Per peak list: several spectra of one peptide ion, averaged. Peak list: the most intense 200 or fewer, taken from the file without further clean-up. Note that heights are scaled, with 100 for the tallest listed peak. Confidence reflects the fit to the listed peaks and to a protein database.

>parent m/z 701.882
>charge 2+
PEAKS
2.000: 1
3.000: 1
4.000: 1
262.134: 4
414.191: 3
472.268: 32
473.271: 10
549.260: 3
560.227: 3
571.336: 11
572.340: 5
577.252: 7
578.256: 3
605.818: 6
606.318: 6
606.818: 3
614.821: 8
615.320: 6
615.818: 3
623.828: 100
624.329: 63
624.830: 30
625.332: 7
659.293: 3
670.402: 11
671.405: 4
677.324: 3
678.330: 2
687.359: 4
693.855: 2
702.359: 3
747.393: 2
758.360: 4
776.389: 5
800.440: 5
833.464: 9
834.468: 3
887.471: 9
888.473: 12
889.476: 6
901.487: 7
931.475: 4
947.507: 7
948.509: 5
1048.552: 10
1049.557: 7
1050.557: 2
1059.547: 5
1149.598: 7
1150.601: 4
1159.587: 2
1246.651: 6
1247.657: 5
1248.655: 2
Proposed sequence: GVPTTNYVVPLDK (firm)
Elemental formula: C64H103N15O20; Cleavages seen: 9 of 12; Order not shown by the fragments: G1-V2, P10-L11, D12-K13
Explained peaks:
262.134 → y2
414.191 → int PTTN
472.268 → y4
473.271 → y4 isotope
571.336 → y5
572.340 → y5 isotope
577.252 → int PTTNY
578.256 → int PTTNY isotope
614.821 → y11-H2O 2+
615.320 → y11-H2O 2+ isotope
615.818 → y11-H2O 2+ 2nd isotope
623.828 → y11 2+
624.329 → y11 2+ isotope
624.830 → y11 2+ 2nd isotope
625.332 → y11 2+ 3rd isotope
670.402 → y6
671.405 → y6 isotope
833.464 → y7
834.468 → y7 isotope
931.475 → b9
947.507 → y8
948.509 → y8 isotope
1048.552 → y9
1049.557 → y9 isotope
1050.557 → y9 2nd isotope
1149.598 → y10
1150.601 → y10 isotope
1246.651 → y11
1247.657 → y11 isotope
1248.655 → y11 2nd isotope

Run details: The sample originates from Zea mays. The experiment used CID for fragmentation.